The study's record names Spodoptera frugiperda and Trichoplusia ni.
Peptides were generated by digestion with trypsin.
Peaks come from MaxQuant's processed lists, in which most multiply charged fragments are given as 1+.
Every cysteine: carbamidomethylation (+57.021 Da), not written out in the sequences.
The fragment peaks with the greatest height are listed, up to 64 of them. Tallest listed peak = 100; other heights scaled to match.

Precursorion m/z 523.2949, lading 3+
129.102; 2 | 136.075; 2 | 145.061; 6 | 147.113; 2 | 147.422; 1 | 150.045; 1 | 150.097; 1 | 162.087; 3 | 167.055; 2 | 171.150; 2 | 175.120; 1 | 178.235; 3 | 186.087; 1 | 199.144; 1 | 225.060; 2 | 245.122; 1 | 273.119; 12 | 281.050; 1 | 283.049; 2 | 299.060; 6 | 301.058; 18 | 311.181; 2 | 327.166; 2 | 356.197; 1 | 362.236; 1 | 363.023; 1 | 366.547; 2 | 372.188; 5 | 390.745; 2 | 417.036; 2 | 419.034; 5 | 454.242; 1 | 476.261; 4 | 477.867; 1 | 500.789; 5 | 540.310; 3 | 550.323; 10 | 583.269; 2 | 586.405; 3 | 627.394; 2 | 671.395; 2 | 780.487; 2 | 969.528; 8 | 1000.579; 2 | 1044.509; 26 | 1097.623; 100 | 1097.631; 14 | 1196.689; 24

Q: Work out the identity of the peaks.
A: y1 +K = 147.113; y5 = 586.405; y6^2+ +H = 362.236; y7 +G = 780.487; y7^2+ = 390.745; y9 +GY = 1000.579; y9^2+ = 500.789; y10 +P = 1097.623; y11 +V = 1196.689; b2 +SG = 145.061; b3 +Q = 273.119; b4 +V = 372.188; y1-18 = 129.102; a3 = 245.122; internal VV-28 = 171.150; internal GQ = 186.087; internal VV = 199.144; immonium Y = 136.075

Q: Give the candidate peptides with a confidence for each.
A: SGQVVPGYGHAVLRK, probability 0.99

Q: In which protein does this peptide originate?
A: Citrate synthase (LOC118262833, A0A2H1VNY9, Spodoptera frugiperda), residues 340 to 354 (other genes whose proteins hold it: 1).